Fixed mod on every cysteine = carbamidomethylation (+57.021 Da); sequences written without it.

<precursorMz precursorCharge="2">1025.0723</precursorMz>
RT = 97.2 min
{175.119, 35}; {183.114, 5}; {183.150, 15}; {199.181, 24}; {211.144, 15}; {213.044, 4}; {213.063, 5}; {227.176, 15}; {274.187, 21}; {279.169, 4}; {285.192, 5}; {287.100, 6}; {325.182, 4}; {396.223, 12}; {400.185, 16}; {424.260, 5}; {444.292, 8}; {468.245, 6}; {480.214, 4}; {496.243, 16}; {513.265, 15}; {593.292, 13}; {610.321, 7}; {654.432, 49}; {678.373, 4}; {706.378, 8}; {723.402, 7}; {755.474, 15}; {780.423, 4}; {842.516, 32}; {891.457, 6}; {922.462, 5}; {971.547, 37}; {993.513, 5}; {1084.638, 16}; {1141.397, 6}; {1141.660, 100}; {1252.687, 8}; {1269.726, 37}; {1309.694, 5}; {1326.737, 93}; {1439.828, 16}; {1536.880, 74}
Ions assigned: y1 at 175.12, y2 at 274.19, y4 at 444.29, y6 at 654.43, y7 at 755.47, y8 at 842.52, y9 at 971.55, y10 at 1084.64, y11 at 1141.66, y12 at 1269.73, y13 at 1326.74, y14 at 1439.83, y15 at 1536.88, b2 at 227.18, b5 at 513.27, b6 at 610.32, b7 at 723.40, b8 at 780.42, y12-NH3 at 1252.69, y13-NH3 at 1309.69, b5-NH3 at 496.24, b6-NH3 at 593.29, b7-NH3 at 706.38, b9-NH3 at 891.46, a2 at 199.18, PL-CO internal at 183.15, PL internal at 211.14, GDN internal at 287.10, PLGQ internal at 396.22, LGDN internal at 400.19
Call: ILGDNPLGQGLESTPLGIVR
Reliability: very strong
Lower-ranked matches: nothing close
Intensity explained: 92%
Cleavages seen: 14 of 19
Order taken from the database: G3-N5, P15-L16, G17-I18

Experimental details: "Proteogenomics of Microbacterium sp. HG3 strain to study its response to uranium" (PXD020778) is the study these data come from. Organism(s): Microbacterium sp. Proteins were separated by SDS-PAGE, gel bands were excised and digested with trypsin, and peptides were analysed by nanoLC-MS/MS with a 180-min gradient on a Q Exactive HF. Experimental condition: strain: HG3. Proteins were subjected to digestion with trypsin. Spectra were acquired on Q Exactive HF.